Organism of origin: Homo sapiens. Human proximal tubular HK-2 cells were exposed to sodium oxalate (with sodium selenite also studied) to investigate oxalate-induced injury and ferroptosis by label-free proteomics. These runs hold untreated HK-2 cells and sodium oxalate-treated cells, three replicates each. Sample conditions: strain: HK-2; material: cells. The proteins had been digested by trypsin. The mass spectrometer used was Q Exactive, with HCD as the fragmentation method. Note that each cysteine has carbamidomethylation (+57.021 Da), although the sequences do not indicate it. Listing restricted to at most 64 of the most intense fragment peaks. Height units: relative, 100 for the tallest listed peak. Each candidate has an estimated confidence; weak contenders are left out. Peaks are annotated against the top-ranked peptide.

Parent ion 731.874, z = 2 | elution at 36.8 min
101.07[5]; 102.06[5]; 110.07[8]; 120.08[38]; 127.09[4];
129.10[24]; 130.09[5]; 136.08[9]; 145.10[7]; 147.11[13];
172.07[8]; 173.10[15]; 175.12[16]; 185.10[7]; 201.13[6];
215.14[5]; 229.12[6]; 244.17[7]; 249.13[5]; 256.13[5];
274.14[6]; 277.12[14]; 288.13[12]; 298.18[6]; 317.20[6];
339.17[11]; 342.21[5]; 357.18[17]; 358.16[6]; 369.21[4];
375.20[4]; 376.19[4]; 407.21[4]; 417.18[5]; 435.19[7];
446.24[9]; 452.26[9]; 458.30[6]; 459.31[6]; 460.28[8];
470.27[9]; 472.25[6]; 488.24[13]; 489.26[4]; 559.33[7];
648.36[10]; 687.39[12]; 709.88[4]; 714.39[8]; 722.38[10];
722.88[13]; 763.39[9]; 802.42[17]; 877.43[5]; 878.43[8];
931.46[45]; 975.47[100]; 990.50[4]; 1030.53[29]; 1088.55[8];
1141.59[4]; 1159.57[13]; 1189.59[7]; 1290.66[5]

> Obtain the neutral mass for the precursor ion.
Computed: 1461.733 Da. Method: (m/z − 1.00728) × 2.

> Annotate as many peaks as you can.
{"101.07": "immonium Q", "145.10": "a2", "173.10": "b2", "175.12": "y1", "256.13": "b3-H2O", "274.14": "b3", "357.18": "b4-H2O", "375.20": "b4", "470.27": "b5-H2O", "488.24": "y8 2+", "648.36": "y5", "722.88": "precursor-H2O 2+", "763.39": "y6", "878.43": "y7", "975.47": "y8", "1088.55": "y9", "1189.59": "y10", "1290.66": "y11"}

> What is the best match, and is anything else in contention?
#1 TATTLPDDMITQR	confident, 99%

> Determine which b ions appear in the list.
b2, b3 and b4.

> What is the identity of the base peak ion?
At m/z 975.47: y8, corresponding to the last 8 residues (PDDMITQR), charge 1+.

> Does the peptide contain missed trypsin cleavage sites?
It has none.

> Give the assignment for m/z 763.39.
m/z 763.39 is identified as y6, representing the last 6 residues (DMITQR), charge 1+.